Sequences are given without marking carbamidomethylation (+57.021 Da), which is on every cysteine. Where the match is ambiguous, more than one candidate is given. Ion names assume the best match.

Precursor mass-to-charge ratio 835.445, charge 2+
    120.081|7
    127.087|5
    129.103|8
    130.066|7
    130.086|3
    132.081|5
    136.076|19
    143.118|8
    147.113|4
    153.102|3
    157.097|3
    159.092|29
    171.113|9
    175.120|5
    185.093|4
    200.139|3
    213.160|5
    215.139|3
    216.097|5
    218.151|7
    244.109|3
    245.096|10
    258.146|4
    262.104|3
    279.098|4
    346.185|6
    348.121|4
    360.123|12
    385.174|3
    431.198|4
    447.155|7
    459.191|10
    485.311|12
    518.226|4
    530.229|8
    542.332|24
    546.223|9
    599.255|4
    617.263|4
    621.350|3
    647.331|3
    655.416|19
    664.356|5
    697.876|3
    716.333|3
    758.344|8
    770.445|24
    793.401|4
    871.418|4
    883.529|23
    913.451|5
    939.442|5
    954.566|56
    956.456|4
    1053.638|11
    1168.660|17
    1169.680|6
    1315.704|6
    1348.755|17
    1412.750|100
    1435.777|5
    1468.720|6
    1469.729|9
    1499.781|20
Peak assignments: 147.113 -> y1, 218.151 -> y2, 485.311 -> y5, 542.332 -> y6, 655.416 -> y7, 770.445 -> y8, 883.529 -> y9, 954.566 -> y10, 1053.638 -> y11, 1168.660 -> y12, 1315.704 -> y13, 1412.750 -> y14, 1499.781 -> y15, 171.113 -> b2, 258.146 -> b3, 617.263 -> b6, 716.333 -> b7, 129.103 -> y1-H2O, 130.086 -> y1-NH3, 200.139 -> y2-H2O, 1348.755 -> y14-CH4SO, 697.876 -> y14-H2O 2+, 1435.777 -> y15-CH4SO, 153.102 -> b2-H2O, 599.255 -> b6-H2O, 143.118 -> a2, 157.097 -> int SP-CO, 185.093 -> int SP, 245.096 -> int PM(ox), 360.123 -> int PM(ox)D, 431.198 -> int VSPM(ox), 447.155 -> int SPM(ox)D, 459.191 -> int PM(ox)DV, 530.229 -> int PM(ox)DVA
Sequence: AVSPM(ox)DVALDIGPGLAK [almost certain]
Modified residues: oxidation on M5
Bond coverage: 13 of 16

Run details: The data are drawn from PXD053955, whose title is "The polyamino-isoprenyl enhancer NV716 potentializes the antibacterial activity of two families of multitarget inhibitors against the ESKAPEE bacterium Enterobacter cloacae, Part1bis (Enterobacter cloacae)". Sampled organism(s): Enterobacter cloacae. Experimental condition: strain: ATCC 23355; material: cell lysate; extract: streptavidin enrichment of click-labelled proteins. Peptides were produced with trypsin as the protease. These spectra were measured on Q Exactive Plus. Charge deconvolution was applied to those fragments whose charge was readable.